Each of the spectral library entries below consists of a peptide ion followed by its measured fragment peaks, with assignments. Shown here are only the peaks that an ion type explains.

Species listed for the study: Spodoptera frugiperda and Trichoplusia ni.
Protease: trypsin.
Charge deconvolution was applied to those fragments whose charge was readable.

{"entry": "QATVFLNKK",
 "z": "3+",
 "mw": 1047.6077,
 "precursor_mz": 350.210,
 "mass_to_charge": [120.081,129.102,649.404,502.337,389.251,147.113,283.140,130.087,275.208,183.077,529.278,182.092,748.473,372.224],
 "RelativeIntensity": [100,55,48,27,24,15,13,13,12,9,9,8,7,7],
 "ion": ["imm. F","y1-18","y5","y4","y3","y1","b3-18","y1-17","y2","b2-17","b5-18","b2-18","y6","y3-17"]}
Conf.: 0.99

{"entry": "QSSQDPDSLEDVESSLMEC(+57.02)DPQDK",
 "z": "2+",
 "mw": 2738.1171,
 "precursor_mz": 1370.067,
 "mass_to_charge": [487.251,529.190,528.204,1022.392,1309.539,891.350,657.273,216.098,762.308,1438.583,341.146,300.119,262.140,226.119,198.087,1222.508,1135.478,331.125,1652.683,213.087,602.277,244.093,2193.924,303.129,282.108,542.249,1537.645,546.215,285.119,469.241,873.342,414.160,828.305,413.181,373.170,129.102,1420.573,740.285,390.198,418.156,199.071,328.113,147.113,470.227,1184.468],
 "RelativeIntensity": [100,23,22,20,19,18,18,17,17,17,16,14,13,13,11,10,10,10,9,9,9,8,8,8,7,7,7,7,7,6,5,5,5,5,4,4,4,3,3,3,3,3,3,3,3],
 "ion": ["y4","b5-17","b5-18","y8","y11","y7","internal PDSLED","b2","y6","y12","internal QDP","internal PDS","y2","internal PQ","b2-18","y10","y9","internal SQD","y14","internal DP","y5","internal QD","y19","b3","internal PDS-18","internal PDSLE","y13","b5","b3-18","y4-18","y7-18","b4-17","b8-17","b4-18","y3-17","y1-18","y12-18","b7-18","y3","internal SSQD","b2-17","internal DPD","y1","y4-17","b11-18"]}
Conf.: 0.99

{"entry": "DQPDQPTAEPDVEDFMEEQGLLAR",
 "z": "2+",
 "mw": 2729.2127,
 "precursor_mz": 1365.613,
 "mass_to_charge": [1748.814,341.145,2146.999,244.093,1193.599,399.188,213.087,1536.734,175.119,1437.667,1308.625,657.403,786.446,529.345,1948.894,1877.862,359.239,1046.531,246.156,915.490,313.151,252.134,2257.040,584.230,270.145,199.108,456.172,227.066,1859.862,835.351,964.393,324.118,181.097,611.271,1731.795,556.223,610.283,323.135,539.248,982.409,2049.936,302.134,185.092,567.206],
 "RelativeIntensity": [100,92,29,26,26,21,19,19,14,14,12,11,11,10,10,10,8,8,8,8,8,8,7,7,7,5,5,5,5,5,4,4,4,4,4,4,4,4,4,3,3,3,3,3],
 "ion": ["y15","b3","y19","b2","y10","internal PTAE","internal PD","y13","y1","y12","y11","y6","y7","y5","y17","y16","y3","y9","y2","y8","a3","internal PTA-18","y20-18","b5","internal PTA","internal PT","b4","b2-17","y16-18","b8-18","b9-18","b3-17","internal PT-18","internal PTAEPD","y15-17","internal PDVED","internal PDQPTA","b3-18","internal PDQPT","b9","y18","internal TAE","internal PD-28","b5-17"]}
Conf.: 0.99

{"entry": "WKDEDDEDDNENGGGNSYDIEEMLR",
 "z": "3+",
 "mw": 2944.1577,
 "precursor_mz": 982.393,
 "mass_to_charge": [905.439,677.328,790.414,1068.505,1155.538,159.092,548.287,175.119,298.155,1440.645,419.243,1326.602,136.076,1383.622,1269.582,288.203,245.076,1554.688,172.072,1148.392,360.103,1262.447,1033.374,659.319,674.277,244.093,315.181,342.093,202.083,475.130,231.061,226.082,789.304,430.209,1137.522,217.083,230.077,1366.601,229.093,286.115,488.200,918.341,1505.532,227.066],
 "RelativeIntensity": [100,78,77,64,59,43,42,41,33,30,27,24,20,20,20,17,14,14,12,10,10,10,9,9,9,9,9,8,8,8,7,7,7,7,7,6,6,5,5,5,5,5,4,4],
 "ion": ["y7","y5","y6","y8","y9","imm. W","y4","y1","b2-17","y13","y3","y11","imm. Y","y12","y10","y2","internal DE","y14","internal NG","b9","internal DED","b10","b8","y5-18","b5","internal NE","b2","internal DED-18","internal NS","internal DEDD","internal DD","internal NE-18","b6","b3","y9-18","internal DE-28","internal DN","y12-17","internal NGG","internal NGGG","internal KDED","b7","b12","internal DE-18"]}
Conf.: 0.99

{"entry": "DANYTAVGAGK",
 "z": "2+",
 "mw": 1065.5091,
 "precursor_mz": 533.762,
 "mass_to_charge": [159.076,332.193,603.346,187.071,502.298,204.134,431.262,136.076,250.119,301.115,275.171,766.409,129.102,147.113,186.087,186.123,863.425,173.092,228.134,278.113,880.452,130.086,158.092,145.097,169.061,171.113,585.337,748.396],
 "RelativeIntensity": [100,77,52,49,42,39,37,28,24,24,22,21,20,14,12,10,10,9,9,8,8,8,6,6,5,4,4,4],
 "ion": ["a2","y4","y7","b2","y6","y2","y5","imm. Y","internal NY-28","b3","y3","y8","y1-18","y1","internal AN","y2-18","y9-17","internal TA","internal AVG","internal NY","y9","y1-17","internal AN-28","internal TA-28","b2-18","internal AV","y7-18","y8-18"]}
Conf.: 0.99